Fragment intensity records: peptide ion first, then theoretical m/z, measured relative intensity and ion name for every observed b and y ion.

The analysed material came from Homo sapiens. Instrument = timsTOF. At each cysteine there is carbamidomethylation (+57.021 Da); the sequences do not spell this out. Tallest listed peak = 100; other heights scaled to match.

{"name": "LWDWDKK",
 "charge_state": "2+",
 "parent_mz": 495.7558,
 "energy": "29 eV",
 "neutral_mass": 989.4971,
 "data": {"275.208": [38, "y2"], "300.171": [20, "b2"], "390.235": [18, "y3"], "415.198": [11, "b3"], "576.314": [65, "y4"], "601.277": [18, "b4"], "691.341": [100, "y5"], "716.304": [9, "b5"], "844.399": [7, "b6"], "877.420": [69, "y6"]}}

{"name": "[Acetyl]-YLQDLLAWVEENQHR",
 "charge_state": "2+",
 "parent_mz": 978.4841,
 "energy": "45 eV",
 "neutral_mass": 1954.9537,
 "data": {"319.165": [87, "b2"], "440.236": [55, "y3"], "447.224": [26, "b3"], "562.251": [44, "b4"], "675.335": [53, "b5"], "683.322": [100, "y5"], "788.419": [43, "b6"], "812.365": [63, "y6"], "859.456": [27, "b7"], "911.433": [75, "y7"], "1045.535": [57, "b8"], "1097.512": [46, "y8"], "1144.604": [87, "b9"], "1168.549": [58, "y9"], "1281.633": [36, "y10"], "1509.745": [34, "y12"]}}

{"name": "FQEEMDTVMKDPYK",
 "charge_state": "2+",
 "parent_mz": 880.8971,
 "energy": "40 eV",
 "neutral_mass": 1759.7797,
 "data": {"310.176": [90, "y2"], "407.229": [90, "y3"], "522.256": [59, "y4"], "534.219": [31, "b4"], "650.351": [100, "y5"], "781.391": [56, "y6"], "880.460": [43, "y7"], "881.335": [93, "b7"], "981.507": [48, "y8"], "1354.565": [49, "b11"], "1485.660": [28, "y12"]}}

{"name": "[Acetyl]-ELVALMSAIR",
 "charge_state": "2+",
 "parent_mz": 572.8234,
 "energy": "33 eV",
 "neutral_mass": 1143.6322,
 "data": {"285.145": [30, "b2"], "359.240": [19, "y3"], "384.213": [13, "b3"], "446.272": [25, "y4"], "455.250": [19, "b4"], "568.334": [18, "b5"], "577.313": [52, "y5"], "690.397": [45, "y6"], "761.434": [100, "y7"], "860.502": [70, "y8"], "973.586": [8, "y9"]}}

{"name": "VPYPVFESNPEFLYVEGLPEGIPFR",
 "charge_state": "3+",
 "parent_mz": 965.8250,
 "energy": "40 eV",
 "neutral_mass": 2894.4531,
 "data": {"408.224": [70, "y7++"], "419.240": [31, "y3"], "556.313": [59, "b5"], "589.346": [47, "y5"], "607.332": [28, "y11++"], "703.381": [44, "b6"], "718.388": [39, "y6"], "815.441": [100, "y7"], "919.456": [34, "b8"], "928.525": [56, "y8"], "985.547": [67, "y9"], "1032.526": [45, "y18++"], "1033.499": [35, "b9"], "1114.589": [21, "y10"], "1213.658": [30, "y11"], "1220.115": [51, "y21++"], "1259.594": [29, "b11"], "1398.700": [49, "y24++"], "1406.663": [19, "b12"], "1489.805": [46, "y13"], "1519.747": [23, "b13"]}}

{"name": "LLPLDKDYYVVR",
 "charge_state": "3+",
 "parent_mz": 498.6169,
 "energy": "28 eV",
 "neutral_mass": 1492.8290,
 "data": {"274.187": [10, "y2"], "373.256": [19, "y3"], "529.269": [38, "y8++"], "536.319": [27, "y4"], "561.297": [27, "b9++"], "585.811": [47, "y9++"], "634.338": [100, "y10++"], "690.880": [20, "y11++"], "699.382": [35, "y5"], "814.409": [38, "y6"], "942.504": [38, "y7"], "1057.531": [35, "y8"], "1170.615": [16, "y9"]}}

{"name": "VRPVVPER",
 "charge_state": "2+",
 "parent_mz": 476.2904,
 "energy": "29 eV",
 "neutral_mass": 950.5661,
 "data": {"256.177": [86, "b2"], "304.162": [51, "y2"], "401.214": [100, "y3"], "452.298": [62, "b4"], "500.283": [40, "y4"], "551.366": [97, "b5"], "599.351": [54, "y5"], "696.404": [72, "y6"], "777.462": [43, "b7"]}}

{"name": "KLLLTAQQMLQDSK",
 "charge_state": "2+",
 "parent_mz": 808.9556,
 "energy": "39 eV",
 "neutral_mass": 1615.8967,
 "data": {"349.172": [100, "y3"], "468.354": [29, "b4"], "477.230": [57, "y4"], "569.402": [88, "b5"], "721.355": [23, "y6"], "977.472": [44, "y8"], "1027.597": [98, "b9"], "1149.557": [83, "y10"], "1262.641": [35, "y11"], "1375.725": [31, "y12"], "1383.766": [35, "b12"]}}

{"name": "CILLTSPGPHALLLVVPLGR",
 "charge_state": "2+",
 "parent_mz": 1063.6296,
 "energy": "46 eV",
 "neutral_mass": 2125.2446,
 "data": {"274.122": [89, "b2"], "387.206": [25, "b3"], "442.277": [100, "y4"], "500.290": [77, "b4"], "541.346": [54, "y5"], "601.338": [42, "b5"], "688.370": [47, "b6"], "753.498": [34, "y7"], "842.444": [43, "b8"], "866.582": [63, "y8"], "1260.677": [62, "b12"], "1284.815": [88, "y12"], "1438.889": [89, "y14"], "1626.969": [27, "y16"], "1684.982": [30, "b16"]}}

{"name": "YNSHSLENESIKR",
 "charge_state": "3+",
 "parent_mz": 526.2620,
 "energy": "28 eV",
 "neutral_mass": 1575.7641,
 "data": {"278.114": [68, "b2"], "303.214": [27, "y2"], "416.185": [100, "b7++"], "416.298": [59, "y3"], "438.233": [70, "y7++"], "473.207": [100, "b8++"], "494.775": [45, "y8++"], "502.204": [45, "b4"], "503.330": [50, "y4"], "537.728": [97, "b9++"], "538.291": [37, "y9++"], "581.244": [80, "b10++"], "589.237": [66, "b5"], "606.820": [67, "y10++"], "632.373": [84, "y5"], "650.336": [83, "y11++"], "702.321": [39, "b6"], "707.358": [73, "y12++"], "746.416": [75, "y6"], "831.363": [39, "b7"], "875.458": [30, "y7"], "945.406": [42, "b8"], "988.542": [55, "y8"], "1075.574": [37, "y9"]}}

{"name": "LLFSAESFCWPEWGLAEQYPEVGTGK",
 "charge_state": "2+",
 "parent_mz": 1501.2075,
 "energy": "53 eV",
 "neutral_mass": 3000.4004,
 "data": {"532.313": [97, "b5"], "661.356": [94, "b6"], "687.367": [100, "y7"], "850.430": [58, "y8"], "1055.487": [40, "b9"], "1241.566": [98, "b10"], "1467.661": [76, "b12"]}}